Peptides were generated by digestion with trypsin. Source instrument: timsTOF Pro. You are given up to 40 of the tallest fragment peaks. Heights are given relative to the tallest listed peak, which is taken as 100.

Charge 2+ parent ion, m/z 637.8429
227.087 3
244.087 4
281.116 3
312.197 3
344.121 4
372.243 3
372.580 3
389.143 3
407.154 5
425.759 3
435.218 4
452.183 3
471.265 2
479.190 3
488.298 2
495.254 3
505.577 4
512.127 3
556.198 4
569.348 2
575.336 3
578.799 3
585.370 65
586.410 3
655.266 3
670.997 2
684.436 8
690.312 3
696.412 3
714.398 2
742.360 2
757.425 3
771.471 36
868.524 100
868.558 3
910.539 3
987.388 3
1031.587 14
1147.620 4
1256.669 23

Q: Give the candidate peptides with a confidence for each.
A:
* QDYPSVPTLVR, 99%

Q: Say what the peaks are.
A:
389.143,b3-H2O
407.154,b3
425.759,y8-H2O^2
585.370,y5
684.436,y6
690.312,b6
771.471,y7
868.524,y8
1031.587,y9